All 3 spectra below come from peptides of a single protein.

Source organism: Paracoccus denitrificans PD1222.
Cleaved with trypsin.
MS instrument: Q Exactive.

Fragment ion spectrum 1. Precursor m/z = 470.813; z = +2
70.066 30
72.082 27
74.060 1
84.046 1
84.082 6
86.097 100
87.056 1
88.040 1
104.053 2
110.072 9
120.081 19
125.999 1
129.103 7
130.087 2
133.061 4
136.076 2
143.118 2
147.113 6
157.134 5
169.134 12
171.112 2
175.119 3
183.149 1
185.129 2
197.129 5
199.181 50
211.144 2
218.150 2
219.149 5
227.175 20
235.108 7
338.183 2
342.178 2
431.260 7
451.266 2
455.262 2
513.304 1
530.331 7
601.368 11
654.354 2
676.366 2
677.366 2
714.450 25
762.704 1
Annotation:
y1: 147.113
y4: 431.260
y5: 530.331
y6: 601.368
y7: 714.450
b2: 227.175
y1-H2O: 129.103
y1-NH3: 130.087
y5-NH3: 513.304
a2: 199.181
internal AV-CO: 143.118
internal LA-CO: 157.134
internal AV: 171.112
internal LA: 185.129
internal AVGN: 342.178
imm. V: 72.082
imm. K-NH3: 84.082
imm. L/I: 86.097
imm. N: 87.056
Rank 1: LILAVGNIK (99%)

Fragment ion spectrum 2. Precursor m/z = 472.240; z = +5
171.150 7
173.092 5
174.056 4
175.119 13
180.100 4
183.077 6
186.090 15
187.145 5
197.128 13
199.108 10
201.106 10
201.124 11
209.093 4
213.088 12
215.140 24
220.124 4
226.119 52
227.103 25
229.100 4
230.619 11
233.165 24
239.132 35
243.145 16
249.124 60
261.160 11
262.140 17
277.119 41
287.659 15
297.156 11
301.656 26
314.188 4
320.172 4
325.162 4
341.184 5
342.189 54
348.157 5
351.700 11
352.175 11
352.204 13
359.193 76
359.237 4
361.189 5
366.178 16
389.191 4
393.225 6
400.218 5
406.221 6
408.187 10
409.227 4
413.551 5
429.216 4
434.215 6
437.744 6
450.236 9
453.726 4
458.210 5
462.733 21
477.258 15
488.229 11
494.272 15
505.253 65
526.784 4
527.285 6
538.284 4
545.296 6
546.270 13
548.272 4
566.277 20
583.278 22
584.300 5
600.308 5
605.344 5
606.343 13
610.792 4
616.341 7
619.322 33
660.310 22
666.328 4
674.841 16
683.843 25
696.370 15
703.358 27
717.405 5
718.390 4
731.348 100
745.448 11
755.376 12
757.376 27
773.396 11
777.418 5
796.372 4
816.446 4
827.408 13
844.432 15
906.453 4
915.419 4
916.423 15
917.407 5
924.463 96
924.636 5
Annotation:
y2: 262.140
y3: 359.193
y3^2+: 180.100
y5: 583.278
y6: 696.370
y7: 827.408
y8: 924.463
y8^2+: 462.733
y9^2+: 526.784
y11^2+: 619.322
y12^2+: 683.843
y13^2+: 757.376
b2: 186.090
b3: 342.189
b4: 505.253
b5^2+: 301.656
b6: 731.348
b6^2+: 366.178
b7: 844.432
y3-H2O: 341.184
y8-H2O: 906.453
y8-H2O^2+: 453.726
y12-H2O^2+: 674.841
b3-NH3: 325.162
b4-NH3: 488.229
b5-H2O: 584.300
a4: 477.258
internal PE-CO: 199.108
internal PM-CO: 201.106
internal LS: 201.124
internal PE-H2O: 209.093
internal PD: 213.088
internal PE: 227.103
internal PM: 229.100
internal IF-CO: 233.165
internal NK: 243.145
internal FE-CO: 249.124
internal IF: 261.160
internal FE: 277.119
internal RY: 320.172
internal FEA: 348.157
internal PMLS: 429.216
internal NRY: 434.215
internal RYPE: 546.270
internal PMLSH: 566.277
Rank 1: ANRYPEIFEANKPMLSHPDK (99%)

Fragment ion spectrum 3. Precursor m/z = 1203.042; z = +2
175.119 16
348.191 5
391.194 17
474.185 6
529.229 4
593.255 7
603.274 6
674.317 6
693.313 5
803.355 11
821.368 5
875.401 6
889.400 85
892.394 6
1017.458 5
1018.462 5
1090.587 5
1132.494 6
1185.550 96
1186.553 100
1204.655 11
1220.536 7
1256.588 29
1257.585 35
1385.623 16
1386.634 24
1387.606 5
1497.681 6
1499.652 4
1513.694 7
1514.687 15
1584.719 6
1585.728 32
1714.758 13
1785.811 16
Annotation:
y1: 175.119
y3: 391.194
y5: 593.255
y8: 889.400
y9: 1017.458
y11: 1185.550
y12: 1256.588
y13: 1385.623
y13^2+: 693.313
y14: 1513.694
y15: 1584.719
b3: 348.191
b8: 821.368
b9: 892.394
b12: 1220.536
b6-H2O: 603.274
b7-H2O: 674.317
b8-H2O: 803.355
b15-NH3: 1499.652
y9 M+1: 1018.462
y11 M+1: 1186.553
y12 M+1: 1257.585
y13 M+1: 1386.634
Rank 1: SLFGSEAEAQEAPAQPAQSDTDR (99%)

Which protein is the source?
Potassium binding protein Kbp (Pden_2004, A1B3K2).

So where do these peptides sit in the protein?
SLFGSEAEAQEAPAQPAQSDTDR (13-35), LILAVGNIK (78-86), ANRYPEIFEANKPMLSHPDK (130-149).

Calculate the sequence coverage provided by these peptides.
52 of 161 residues, which is 32%.